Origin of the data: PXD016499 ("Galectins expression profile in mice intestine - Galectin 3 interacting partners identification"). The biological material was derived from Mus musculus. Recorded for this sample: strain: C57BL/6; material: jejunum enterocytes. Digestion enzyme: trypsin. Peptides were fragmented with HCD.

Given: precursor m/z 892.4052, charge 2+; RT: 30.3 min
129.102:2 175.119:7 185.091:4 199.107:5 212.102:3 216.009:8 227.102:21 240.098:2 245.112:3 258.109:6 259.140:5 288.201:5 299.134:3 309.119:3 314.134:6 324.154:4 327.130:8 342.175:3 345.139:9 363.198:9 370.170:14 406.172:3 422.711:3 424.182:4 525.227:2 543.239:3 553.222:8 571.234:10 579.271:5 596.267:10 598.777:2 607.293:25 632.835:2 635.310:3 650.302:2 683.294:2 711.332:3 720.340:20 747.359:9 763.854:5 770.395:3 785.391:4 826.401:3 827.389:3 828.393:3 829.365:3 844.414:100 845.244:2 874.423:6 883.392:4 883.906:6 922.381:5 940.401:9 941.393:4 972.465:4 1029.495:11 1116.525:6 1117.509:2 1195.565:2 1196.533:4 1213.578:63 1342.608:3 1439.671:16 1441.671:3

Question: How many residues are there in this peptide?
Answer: Its length is 18 residues.

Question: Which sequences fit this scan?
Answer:
#1 EGASPEPSGQPPATDSTR (prob. 0.99)

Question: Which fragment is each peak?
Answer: 175.12: y_1, 185.09: int(SP), 199.11: int(PE-CO), 227.10: int(PE), 240.10: b_3-H2O, 258.11: b_3, 259.14: y_2-NH3, 314.13: int(SPE), 324.15: int(PEP), 327.13: b_4-H2O, 345.14: b_4, 363.20: y_3, 370.17: int(PSGQ), 424.18: b_5-H2O, 543.24: a_6, 553.22: b_6-H2O, 571.23: b_6, 579.27: y_5, 596.27: int(PEPSGQ), 598.78: y_12-NH3++, 607.29: y_12++, 650.30: y_6, 711.33: y_14-H2O++, 720.34: y_14++, 747.36: y_7, 763.85: y_15++, 826.40: y_8-H2O, 827.39: y_8-NH3, 828.39: y_8-NH3 isotope, 844.41: y_8, 883.39: precursor-H2O++, 922.38: b_10-H2O, 940.40: b_10, 972.47: y_9, 1029.50: y_10, 1116.53: y_11, 1195.57: y_12-H2O, 1213.58: y_12, 1342.61: y_13, 1439.67: y_14

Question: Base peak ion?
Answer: That's y_8 at m/z 844.414, in other words the last 8 residues (PPATDSTR), charge 1+.